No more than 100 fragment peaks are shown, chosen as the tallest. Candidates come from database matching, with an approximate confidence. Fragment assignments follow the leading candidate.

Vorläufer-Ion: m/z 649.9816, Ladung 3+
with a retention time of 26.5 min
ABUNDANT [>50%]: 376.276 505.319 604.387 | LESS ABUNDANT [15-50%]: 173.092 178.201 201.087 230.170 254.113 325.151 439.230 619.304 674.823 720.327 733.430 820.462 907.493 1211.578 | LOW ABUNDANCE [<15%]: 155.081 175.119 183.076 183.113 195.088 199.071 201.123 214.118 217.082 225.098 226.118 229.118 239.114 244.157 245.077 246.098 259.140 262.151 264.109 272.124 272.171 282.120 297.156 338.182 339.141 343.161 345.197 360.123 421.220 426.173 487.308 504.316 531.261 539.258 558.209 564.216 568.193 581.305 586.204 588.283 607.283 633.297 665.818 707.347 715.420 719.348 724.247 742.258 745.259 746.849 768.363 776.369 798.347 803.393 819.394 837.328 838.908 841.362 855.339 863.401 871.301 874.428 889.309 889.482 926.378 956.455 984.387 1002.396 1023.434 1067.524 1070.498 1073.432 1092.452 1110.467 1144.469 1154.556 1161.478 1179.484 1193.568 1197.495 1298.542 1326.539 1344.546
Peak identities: 505.319 (y2), 376.276 (y1), 604.387 (y3), 1211.578 (y9), 173.092 (a2), 254.113 (b3-H2O), 325.151 (b4-H2O), 733.430 (y4), 230.170 (tag ion), 201.087 (b2), 820.462 (y5), 674.823 (y10++), 907.493 (y6), 1154.556 (y8), 272.124 (b3), 487.308 (y2-H2O), 183.076 (b2-H2O), 1067.524 (y7), 1326.539 (b14-H2O), 863.401 (b10-H2O), 803.393 (y13++), 282.120 (GSH internal), 715.420 (y4-H2O), 874.428 (y15++), 1197.495 (b13-H2O), 343.161 (b4), 746.849 (y12++), 838.908 (y14++), 719.348 (b8-H2O), 217.082 (SE internal), 225.098 (SH internal), 195.088 (HG internal), 1193.568 (y9-H2O), 201.123 (EV-CO internal), 776.369 (b9-H2O), 665.818 (y10-H2O++), 199.071 (SE-H2O internal), 1344.546 (b14), 1023.434 (b11-H2O), 264.109 (GSH-H2O internal), 1110.467 (b12-H2O), 214.118 (AAA internal), 889.482 (y6-H2O), 244.157 (y2-H2O++), 229.118 (EV internal), 339.141 (GSHG internal)
Top hit: EAAALGSHGSC(+57.02)SSEVEK(+229.16)
Assignment confidence: confident
Could also be: none close
Formula: C76[13C]4H131N22[15N]O31S
Precursor mass error: +1.2 ppm
Cleavages seen: 14 of 16
From protein: V-type proton ATPase subunit G 1 (Atp6v1g1, Q9CR51)
Organism: Mus musculus
Observed mass: 1946.923 Da
Residues whose order the peaks leave open: E1-A2, G6-S7

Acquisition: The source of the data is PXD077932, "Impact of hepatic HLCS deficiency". Taxon: Mus musculus. The sample: run type: fraction series; material: liver; genotype: Hlcs floxed; time: 24 h fasted; tmt mix: eGFP-injected control and iCre-injected Hlcs liver knockout; fraction: 14. Peptides were produced with trypsin as the protease. The measurements used Orbitrap Fusion Lumos as the mass spectrometer and HCD for fragmentation.